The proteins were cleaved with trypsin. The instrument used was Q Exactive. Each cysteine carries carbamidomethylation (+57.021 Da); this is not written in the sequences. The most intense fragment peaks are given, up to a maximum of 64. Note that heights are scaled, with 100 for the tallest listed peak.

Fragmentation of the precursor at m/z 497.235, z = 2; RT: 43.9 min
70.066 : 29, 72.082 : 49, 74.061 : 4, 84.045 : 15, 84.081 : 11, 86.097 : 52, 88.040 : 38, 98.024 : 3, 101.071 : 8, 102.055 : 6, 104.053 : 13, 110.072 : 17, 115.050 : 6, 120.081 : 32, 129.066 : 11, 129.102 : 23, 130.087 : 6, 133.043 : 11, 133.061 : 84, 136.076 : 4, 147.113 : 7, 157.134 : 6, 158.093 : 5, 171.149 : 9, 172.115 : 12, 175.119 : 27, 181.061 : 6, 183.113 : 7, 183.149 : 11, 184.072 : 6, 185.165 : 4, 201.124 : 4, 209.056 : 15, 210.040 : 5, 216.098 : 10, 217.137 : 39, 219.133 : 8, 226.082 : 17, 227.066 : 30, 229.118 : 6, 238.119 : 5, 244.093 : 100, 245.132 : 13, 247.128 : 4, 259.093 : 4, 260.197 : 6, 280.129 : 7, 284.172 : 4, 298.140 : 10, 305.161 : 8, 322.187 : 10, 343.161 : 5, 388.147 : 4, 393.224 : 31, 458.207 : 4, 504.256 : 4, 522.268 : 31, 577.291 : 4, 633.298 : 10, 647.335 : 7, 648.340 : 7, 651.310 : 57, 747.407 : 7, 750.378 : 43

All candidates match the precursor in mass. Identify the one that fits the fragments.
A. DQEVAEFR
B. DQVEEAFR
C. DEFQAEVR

B

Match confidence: secure
Peak labels:
  72.082 imm. V
  84.045 imm. E-H2O
  88.040 a1
  101.071 imm. Q
  102.055 imm. E
  120.081 imm. F
  158.093 y1-NH3
  175.119 y1
  201.124 internal VE-CO
  216.098 a2
  226.082 b2-H2O
  227.066 b2-NH3
  229.118 internal VE
  244.093 b2
  259.093 internal EE
  305.161 y2-NH3
  322.187 y2
  343.161 b3
  393.224 y3
  504.256 y4-H2O
  522.268 y4
  633.298 y5-H2O
  651.310 y5
  750.378 y6